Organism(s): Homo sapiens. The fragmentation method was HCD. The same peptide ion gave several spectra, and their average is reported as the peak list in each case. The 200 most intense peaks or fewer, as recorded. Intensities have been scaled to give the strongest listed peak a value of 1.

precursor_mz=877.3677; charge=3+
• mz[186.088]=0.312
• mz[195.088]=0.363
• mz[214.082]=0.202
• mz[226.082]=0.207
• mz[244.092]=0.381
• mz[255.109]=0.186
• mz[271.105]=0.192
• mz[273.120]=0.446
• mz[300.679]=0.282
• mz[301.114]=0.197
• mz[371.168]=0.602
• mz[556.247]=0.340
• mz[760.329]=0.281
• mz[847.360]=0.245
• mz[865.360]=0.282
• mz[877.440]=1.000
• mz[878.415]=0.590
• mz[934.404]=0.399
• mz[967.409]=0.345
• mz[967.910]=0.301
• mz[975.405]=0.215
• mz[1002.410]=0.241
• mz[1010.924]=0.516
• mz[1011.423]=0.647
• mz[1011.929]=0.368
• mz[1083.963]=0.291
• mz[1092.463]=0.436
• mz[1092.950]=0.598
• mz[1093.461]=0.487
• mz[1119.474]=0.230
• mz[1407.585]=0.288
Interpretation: SSSGQYSGFGQHGSGSGQSSGFGQHGTG, 0.90
Formula: C107H152N36O43
Calculated monoisotopic mass: 2629.0814 Da
Explained intensity: 77%
Cleavages seen: 11 of 27
Source protein: Filaggrin-2 (FLG2, Q5D862)
Protein's organism: Homo sapiens
Residues whose order the peaks leave open: S1-Q5, G8-F9, G10-H12, G13-S16, G17-Q18, G21-F22, G23-Q24, H25-G28
Explained peaks: 186.088 -> y4++, 195.088 -> int(HG), 244.092 -> b3-H2O+, 255.109 -> int(SGQ-H2O), 273.120 -> int(SGQ), 301.114 -> b4-H2O+, 371.168 -> y4+, 556.247 -> y6+, 760.329 -> y8+, 847.360 -> y9+, 865.360 -> y19++, 934.404 -> y10+, 967.409 -> y21++, 967.910 -> y21++ isotope, 1002.410 -> y22-NH3++, 1010.924 -> y22++, 1011.423 -> y22++ isotope, 1011.929 -> y22++ 2nd isotope, 1083.963 -> y23-NH3++, 1092.463 -> y23++, 1092.950 -> y23++ isotope, 1093.461 -> y23++ 2nd isotope, 1119.474 -> y12+, 1407.585 -> y16+